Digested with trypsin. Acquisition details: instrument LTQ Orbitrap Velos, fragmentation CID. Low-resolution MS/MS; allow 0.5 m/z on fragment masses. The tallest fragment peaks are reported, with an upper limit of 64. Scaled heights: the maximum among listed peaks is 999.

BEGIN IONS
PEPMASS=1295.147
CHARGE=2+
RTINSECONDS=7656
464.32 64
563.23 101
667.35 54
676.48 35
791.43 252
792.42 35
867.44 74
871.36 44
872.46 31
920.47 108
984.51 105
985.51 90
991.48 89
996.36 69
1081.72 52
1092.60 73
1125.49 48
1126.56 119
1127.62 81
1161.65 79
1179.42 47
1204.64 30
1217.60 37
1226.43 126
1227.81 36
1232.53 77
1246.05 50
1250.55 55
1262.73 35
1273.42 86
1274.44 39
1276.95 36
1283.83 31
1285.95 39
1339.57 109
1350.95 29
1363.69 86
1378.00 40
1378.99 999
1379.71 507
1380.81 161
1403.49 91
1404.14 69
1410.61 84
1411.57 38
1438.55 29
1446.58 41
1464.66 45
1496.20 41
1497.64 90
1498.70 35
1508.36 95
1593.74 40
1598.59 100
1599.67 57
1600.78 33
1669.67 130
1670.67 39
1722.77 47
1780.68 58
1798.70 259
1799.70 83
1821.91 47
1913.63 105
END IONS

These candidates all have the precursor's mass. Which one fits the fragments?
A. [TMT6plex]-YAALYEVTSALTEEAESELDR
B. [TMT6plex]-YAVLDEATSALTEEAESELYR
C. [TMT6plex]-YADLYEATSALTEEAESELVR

Candidate B, [TMT6plex]-YAVLDEATSALTEEAESELYR.

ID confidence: very strong, 99%
Peaks accounted for: 1798.70 = y16 | 791.43 = b5 | 1669.67 = y15 | 1226.43 = y10 | 1339.57 = y11 | 920.47 = b6 | 1913.63 = y17 | 563.23 = b3 | 1598.59 = y14 | 1497.64 = y13 | 991.48 = b7 | 1363.69 = b11 | 1410.61 = y12 | 1799.70 = y16 iso1 | 1161.65 = b9-H2O | 1232.53 = b10-H2O | 867.44 = y7 | 1092.60 = b8 | 996.36 = y8 | 464.32 = b2 | 1780.68 = y16-H2O | 1599.67 = y14 iso1 | 1250.55 = b10 | 667.35 = y5 | 1125.49 = y9 | 1722.77 = b14 | 1179.42 = b9 | 1464.66 = b12 | 1593.74 = b13 | 1670.67 = y15 iso1 | 1411.57 = y12 iso1 | 676.48 = b4 | 1498.70 = y13 iso1 | 792.42 = b5 iso1